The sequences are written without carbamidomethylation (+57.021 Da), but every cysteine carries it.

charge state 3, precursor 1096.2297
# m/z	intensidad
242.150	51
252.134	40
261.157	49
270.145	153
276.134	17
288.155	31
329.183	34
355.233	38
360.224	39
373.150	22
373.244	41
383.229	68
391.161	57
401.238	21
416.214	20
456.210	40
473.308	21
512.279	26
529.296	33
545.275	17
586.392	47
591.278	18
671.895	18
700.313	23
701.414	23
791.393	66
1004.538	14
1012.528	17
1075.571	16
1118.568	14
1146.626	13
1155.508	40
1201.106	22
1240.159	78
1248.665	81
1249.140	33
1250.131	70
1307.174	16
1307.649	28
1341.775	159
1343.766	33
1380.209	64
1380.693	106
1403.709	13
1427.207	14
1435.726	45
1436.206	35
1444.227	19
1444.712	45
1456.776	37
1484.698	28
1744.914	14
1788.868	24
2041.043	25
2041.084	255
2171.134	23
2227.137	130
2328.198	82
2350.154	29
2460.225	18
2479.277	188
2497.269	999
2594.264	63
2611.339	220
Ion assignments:
internal IQ: 242.150
y2: 261.157
b3-H2O: 270.145
internal QF: 276.134
b3: 288.155
internal SIQ: 329.183
y3: 360.224
a4: 373.244
b4-H2O: 383.229
internal QFD: 391.161
b4: 401.238
internal SSIQ: 416.214
internal PATGE: 456.210
y4: 473.308
b5-NH3: 512.279
b5: 529.296
y5: 586.392
y6: 701.414
b7: 791.393
y19-NH3++: 1012.528
y24++: 1248.665
y12: 1341.775
b14: 1444.712
y19: 2041.084
y21: 2227.137
y22: 2328.198
y24-NH3: 2479.277
y25-NH3: 2594.264
y25: 2611.339
Candidate: LSSIQFDPATGEPTVSAEN(deam)GRDALKDIIVNK
Certainty: 95%
PTMs: deamidation on N19
Monoisotopic mass: 3285.6729 Da
Precursor mass error: -1.7 ppm
Matched intensity: 50%
Bonds covered: 15 of 30
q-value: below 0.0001
Observed mass: 3285.667 Da
Order not fixed by the main ion series: L1-S3, P8-A9, G11-E12, P13-T14, V15-N19, G20-K25, N30-K31

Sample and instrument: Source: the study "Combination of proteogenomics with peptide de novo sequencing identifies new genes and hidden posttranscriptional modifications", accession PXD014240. Sample: Sordaria macrospora. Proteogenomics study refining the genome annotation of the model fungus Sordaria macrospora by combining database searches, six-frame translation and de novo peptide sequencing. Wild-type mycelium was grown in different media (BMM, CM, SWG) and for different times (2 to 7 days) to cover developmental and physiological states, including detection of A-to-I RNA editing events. Sample details: strain: R19027 (wild type); genotype: wild type; genome: PRJNA391581; material: mycelium; time: 7 days; medium: BMM liquid medium; method: trypsin digestion, pH 8. Proteins were digested with trypsin.